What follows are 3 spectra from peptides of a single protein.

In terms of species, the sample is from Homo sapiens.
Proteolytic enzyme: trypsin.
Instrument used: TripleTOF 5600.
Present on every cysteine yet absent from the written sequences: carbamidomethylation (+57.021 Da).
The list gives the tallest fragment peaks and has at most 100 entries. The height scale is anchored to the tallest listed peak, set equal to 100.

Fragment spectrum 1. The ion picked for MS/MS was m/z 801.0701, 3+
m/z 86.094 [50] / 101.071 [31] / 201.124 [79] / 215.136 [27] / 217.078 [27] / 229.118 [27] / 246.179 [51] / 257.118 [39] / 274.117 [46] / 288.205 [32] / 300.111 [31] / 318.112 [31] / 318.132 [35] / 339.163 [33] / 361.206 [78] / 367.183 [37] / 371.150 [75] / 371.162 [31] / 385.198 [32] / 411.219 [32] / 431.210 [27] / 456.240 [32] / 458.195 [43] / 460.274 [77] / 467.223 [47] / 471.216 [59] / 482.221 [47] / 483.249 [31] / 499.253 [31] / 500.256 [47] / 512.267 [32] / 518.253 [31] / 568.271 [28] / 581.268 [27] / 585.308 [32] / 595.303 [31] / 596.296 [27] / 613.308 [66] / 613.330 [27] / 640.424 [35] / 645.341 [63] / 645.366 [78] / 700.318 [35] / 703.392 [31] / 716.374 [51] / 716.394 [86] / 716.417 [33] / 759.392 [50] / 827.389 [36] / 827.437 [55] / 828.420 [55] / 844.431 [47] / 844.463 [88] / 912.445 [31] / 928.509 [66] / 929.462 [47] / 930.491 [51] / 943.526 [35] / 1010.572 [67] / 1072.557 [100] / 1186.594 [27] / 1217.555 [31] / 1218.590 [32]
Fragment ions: 86.094 immonium L/I, 101.071 immonium Q, 246.179 y2, 318.132 b3, 361.206 y3, 431.210 b4, 460.274 y4, 518.253 b5, 613.308 b6-H2O, 645.366 y6, 716.394 y7, 759.392 b7, 827.437 y8-NH3, 828.420 b8-H2O, 844.463 y8, 943.526 y9, 1072.557 y10
Suggested sequence: TTDLSIQSPSADLEVQAGQVDVK
Assignment confidence: near certain, 99%

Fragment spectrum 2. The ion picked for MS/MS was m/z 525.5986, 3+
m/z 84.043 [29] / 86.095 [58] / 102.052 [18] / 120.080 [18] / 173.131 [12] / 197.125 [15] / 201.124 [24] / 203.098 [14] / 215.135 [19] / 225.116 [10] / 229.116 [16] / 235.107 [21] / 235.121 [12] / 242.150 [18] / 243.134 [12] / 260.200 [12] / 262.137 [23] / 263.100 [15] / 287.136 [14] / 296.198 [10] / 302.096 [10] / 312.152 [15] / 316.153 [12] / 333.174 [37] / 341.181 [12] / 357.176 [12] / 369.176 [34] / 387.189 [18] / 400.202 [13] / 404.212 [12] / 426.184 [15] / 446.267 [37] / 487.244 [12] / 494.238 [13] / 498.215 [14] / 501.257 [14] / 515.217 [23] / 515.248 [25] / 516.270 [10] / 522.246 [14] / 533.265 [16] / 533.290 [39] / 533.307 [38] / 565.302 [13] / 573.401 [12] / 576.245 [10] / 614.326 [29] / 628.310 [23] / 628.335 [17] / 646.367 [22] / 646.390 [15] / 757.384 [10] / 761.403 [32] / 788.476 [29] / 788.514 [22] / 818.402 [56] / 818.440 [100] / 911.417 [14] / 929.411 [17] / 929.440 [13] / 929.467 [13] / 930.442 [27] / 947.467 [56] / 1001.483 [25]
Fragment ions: 84.043 immonium E-H2O, 86.095 immonium L/I, 201.124 a2, 229.116 b2, 242.150 QL internal, 243.134 LE internal, 262.137 y2, 287.136 SAQ internal, 302.096 EGD internal, 316.153 b3, 333.174 y3, 369.176 b4-H2O, 387.189 b4, 446.267 y4, 498.215 b5-NH3, 515.248 b5, 516.270 y5-NH3, 533.290 y5, 628.335 b6, 646.367 y6, 757.384 b7, 761.403 y7, 818.440 y8, 911.417 b9-H2O, 929.411 b9, 929.467 y9-H2O, 930.442 y9-NH3, 947.467 y9
Suggested sequence: LDSAQLEGDLSLADK
Assignment confidence: near certain, 99%

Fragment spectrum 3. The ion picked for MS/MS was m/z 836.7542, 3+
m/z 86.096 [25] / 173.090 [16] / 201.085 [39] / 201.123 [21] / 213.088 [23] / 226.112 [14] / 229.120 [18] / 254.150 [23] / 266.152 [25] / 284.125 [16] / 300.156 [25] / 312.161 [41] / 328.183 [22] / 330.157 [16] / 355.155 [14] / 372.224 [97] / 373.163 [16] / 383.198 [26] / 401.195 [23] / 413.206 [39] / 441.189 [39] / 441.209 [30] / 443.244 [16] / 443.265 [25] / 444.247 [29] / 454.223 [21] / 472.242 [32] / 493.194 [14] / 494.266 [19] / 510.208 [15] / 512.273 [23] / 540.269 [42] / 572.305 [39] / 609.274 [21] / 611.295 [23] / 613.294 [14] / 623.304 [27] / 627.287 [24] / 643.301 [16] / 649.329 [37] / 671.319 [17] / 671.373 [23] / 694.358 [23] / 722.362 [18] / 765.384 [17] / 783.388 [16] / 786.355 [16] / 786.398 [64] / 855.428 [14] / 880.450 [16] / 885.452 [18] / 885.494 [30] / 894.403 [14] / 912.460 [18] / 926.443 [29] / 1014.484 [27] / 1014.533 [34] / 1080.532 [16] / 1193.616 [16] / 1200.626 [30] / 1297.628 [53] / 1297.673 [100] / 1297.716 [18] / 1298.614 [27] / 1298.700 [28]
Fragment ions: 86.096 immonium L/I, 173.090 a2, 201.085 b2, 201.123 y2-NH3, 213.088 PD internal, 229.120 EV internal, 284.125 APD internal, 300.156 b3, 372.224 y4, 383.198 b4-H2O, 413.206 PSVE internal, 443.244 y9(2+), 443.265 y5, 444.247 a5, 454.223 b5-H2O, 472.242 b5, 512.273 PSVEV internal, 540.269 PDVEV internal, 572.305 y6, 649.329 y13(2+), 671.373 y7, 765.384 b8-H2O, 783.388 b8, 786.398 y8, 885.452 y9, 894.403 b9-H2O, 1080.532 b11-H2O, 1193.616 b12-H2O, 1200.626 y12, 1297.673 y13
Suggested sequence: AEVTAPDVEVSLPSVEVDVEAPGAK
Assignment confidence: near certain, 99%

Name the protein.
Protein AHNAK2 (AHNAK2, Q8IVF2).